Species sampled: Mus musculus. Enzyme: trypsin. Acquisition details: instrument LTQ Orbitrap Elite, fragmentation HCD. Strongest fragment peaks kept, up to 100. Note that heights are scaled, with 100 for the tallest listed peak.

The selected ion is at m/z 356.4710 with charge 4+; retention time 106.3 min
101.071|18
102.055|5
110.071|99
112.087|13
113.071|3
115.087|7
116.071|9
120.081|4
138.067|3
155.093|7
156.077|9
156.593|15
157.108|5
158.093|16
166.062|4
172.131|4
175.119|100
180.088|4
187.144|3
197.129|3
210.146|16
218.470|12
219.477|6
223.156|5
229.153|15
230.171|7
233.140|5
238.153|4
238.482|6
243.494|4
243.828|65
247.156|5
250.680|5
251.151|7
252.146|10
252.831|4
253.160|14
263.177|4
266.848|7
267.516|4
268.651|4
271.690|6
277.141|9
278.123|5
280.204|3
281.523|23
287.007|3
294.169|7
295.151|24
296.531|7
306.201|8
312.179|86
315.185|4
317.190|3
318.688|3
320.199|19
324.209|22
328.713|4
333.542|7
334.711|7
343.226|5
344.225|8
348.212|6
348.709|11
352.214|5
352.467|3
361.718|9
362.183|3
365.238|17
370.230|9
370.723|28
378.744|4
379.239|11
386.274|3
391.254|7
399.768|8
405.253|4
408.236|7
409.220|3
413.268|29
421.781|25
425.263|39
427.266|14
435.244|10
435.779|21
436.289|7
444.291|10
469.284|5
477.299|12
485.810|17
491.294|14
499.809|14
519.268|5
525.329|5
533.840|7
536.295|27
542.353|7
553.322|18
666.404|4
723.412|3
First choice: [+229.1629]-RRNTLQLHR
Certainty: 99%
Not ruled out: none close
Formula: C57[13C]4H108N23[15N]O15; Precursor error: +1.3 ppm; Bond coverage: 8 of 8; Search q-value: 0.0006; Precursor neutral mass: 1421.855 Da; Residues the ladder does not order: none
Fragment assignments: 101.07 -> imm. Q, 110.07 -> imm. H, 112.09 -> imm. R-NH3, 156.59 -> y2^2, 157.11 -> y1-H2O, 158.09 -> y1-NH3, 175.12 -> y1, 219.48 -> b3^3, 223.16 -> int(LH-CO), 230.17 -> whole tag, 251.15 -> int(LH), 253.16 -> b4^3, 263.18 -> b2-NH3^2, 268.65 -> y4-NH3^2, 271.69 -> b2^2, 294.17 -> y2-H2O, 295.15 -> y2-NH3, 312.18 -> y2, 320.20 -> b3-NH3^2, 328.71 -> b3^2, 333.54 -> b6^3, 352.21 -> parent-NH3^4, 352.47 -> parent-NH3^4 iso1, 370.23 -> b4-H2O^2, 370.72 -> b4-NH3^2, 379.24 -> b4^2, 386.27 -> b1, 408.24 -> y3-NH3, 425.26 -> y3, 427.27 -> b5-NH3^2, 435.78 -> b5^2, 491.29 -> b6-NH3^2, 499.81 -> b6^2, 536.30 -> y4-NH3, 553.32 -> y4, 666.40 -> y5